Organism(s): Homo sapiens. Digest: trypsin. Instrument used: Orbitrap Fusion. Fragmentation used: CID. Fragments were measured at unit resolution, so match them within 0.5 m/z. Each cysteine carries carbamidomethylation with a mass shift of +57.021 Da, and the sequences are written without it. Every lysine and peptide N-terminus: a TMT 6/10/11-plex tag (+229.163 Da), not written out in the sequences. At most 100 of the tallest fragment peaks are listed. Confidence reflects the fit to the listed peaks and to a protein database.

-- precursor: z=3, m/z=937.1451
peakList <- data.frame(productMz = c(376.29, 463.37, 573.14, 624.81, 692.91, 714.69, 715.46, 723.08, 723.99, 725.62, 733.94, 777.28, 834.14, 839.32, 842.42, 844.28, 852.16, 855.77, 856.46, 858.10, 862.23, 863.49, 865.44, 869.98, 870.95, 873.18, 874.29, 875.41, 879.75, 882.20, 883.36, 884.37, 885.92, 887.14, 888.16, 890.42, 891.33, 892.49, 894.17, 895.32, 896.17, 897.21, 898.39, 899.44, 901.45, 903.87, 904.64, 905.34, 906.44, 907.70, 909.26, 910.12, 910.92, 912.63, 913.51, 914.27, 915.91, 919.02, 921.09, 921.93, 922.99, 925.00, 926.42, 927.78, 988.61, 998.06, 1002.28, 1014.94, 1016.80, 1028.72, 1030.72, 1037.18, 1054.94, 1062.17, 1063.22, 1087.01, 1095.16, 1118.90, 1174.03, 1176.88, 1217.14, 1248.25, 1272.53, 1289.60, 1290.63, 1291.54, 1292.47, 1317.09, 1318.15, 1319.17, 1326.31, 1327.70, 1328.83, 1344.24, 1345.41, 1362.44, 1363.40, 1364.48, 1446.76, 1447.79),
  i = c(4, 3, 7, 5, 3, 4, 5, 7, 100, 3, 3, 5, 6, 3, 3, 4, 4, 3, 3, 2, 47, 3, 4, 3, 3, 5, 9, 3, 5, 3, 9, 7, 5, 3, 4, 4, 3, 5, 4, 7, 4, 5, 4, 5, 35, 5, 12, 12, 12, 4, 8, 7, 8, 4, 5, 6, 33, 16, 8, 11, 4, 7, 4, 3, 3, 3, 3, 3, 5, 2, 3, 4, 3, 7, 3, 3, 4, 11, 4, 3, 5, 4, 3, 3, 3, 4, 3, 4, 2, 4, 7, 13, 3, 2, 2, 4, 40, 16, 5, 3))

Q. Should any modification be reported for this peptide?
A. No, none to report.

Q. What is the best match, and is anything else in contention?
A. VEDTCVEWDPTGGKGQESK (firm, 98%)

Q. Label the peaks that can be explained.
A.
| m/z | ion |
|---|---|
| 573.14 | b3 |
| 723.99 | y10²⁺ |
| 777.28 | y5 |
| 834.14 | b5 |
| 874.29 | y12²⁺ |
| 905.34 | a6 |
| 1118.90 | y16²⁺ |
| 1363.40 | b9 |
| 1364.48 | b9 iso1 |
| 1446.76 | y10 |
| 1447.79 | y10 iso1 |

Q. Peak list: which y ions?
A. y5, y10, y12 and y16.

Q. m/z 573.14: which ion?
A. The ion b3 gives the peak at m/z 573.14; it corresponds to the first 3 residues (VED), charge 1+.

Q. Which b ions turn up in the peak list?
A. b3, b5 and b9.

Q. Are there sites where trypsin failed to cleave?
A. Yes; the enzyme missed 1, after K14.